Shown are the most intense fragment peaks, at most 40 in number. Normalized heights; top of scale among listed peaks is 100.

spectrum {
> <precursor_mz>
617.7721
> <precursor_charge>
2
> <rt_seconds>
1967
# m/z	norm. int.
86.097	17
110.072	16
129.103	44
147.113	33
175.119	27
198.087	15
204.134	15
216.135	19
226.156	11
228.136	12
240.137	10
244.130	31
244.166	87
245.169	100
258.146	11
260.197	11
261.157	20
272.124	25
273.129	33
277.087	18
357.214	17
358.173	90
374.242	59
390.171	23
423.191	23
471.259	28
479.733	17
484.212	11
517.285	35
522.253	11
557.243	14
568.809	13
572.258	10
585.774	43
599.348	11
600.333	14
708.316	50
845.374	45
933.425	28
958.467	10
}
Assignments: y1+ (147.11) | y2+ (204.13) | y6+ (522.25) | y8+ (708.32) | y9+ (845.37) | y9++ (423.19) | y10+ (958.47) | y10++ (479.73) | b2+ (277.09) | b3+ (390.17) | y1-H2O+ (129.10) | p-CH4SO++ (585.77) | immonium L/I (86.10) | immonium H (110.07)
Matches:
1) M(ox)ELHGEGSSSGK: 99%
Modified residues: oxidation on M1
Error: +0.1 ppm
Bonds covered: 6 of 11
From protein: Small ribosomal subunit protein eS1 (RPS3A, P61247)
Position in protein: 229-240
Peptide ends: one end was not made by the enzyme
Residues the ladder does not order: M1-E2, G5-E6, G7-S10

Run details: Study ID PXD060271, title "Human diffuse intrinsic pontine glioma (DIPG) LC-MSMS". organism=Homo sapiens. The sample was digested using trypsin. Acquisition: HCD on Q Exactive HF.